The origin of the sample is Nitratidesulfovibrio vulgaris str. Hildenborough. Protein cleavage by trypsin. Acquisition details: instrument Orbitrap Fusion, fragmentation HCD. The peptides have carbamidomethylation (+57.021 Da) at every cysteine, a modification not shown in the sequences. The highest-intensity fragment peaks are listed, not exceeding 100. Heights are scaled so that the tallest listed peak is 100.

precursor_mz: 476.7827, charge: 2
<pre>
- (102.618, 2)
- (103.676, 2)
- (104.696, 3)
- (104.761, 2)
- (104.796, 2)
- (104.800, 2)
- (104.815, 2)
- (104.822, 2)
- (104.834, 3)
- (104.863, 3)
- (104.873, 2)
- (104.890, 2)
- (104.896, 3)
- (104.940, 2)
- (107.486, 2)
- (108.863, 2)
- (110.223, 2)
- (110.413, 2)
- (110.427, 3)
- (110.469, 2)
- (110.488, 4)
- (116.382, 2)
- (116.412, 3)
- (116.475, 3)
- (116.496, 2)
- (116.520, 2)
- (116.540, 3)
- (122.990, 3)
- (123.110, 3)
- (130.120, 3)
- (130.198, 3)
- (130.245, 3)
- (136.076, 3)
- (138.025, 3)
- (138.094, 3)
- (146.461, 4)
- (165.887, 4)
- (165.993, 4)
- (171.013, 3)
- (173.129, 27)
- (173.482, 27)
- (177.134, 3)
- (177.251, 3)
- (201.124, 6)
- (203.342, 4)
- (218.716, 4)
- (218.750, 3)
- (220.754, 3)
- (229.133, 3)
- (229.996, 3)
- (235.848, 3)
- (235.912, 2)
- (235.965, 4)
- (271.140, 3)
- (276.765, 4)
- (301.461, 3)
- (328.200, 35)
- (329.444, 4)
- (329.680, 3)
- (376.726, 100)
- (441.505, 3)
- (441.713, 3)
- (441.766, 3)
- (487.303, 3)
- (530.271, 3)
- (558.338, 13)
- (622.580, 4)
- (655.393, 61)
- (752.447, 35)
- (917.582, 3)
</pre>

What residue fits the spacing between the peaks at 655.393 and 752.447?
Measured gap 97.054 versus residue mass 97.053: a match to proline (P).

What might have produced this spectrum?
SLPPAQAIR
Reliability: 95%
Alternatives: none found

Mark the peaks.
y7 2+ (376.726), y6 (655.393), y7 (752.447), y6 2+ (328.200), a2 (173.129), y5 (558.338), b2 (201.124), AQA internal (271.140), y4 (487.303)

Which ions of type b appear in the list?
b2.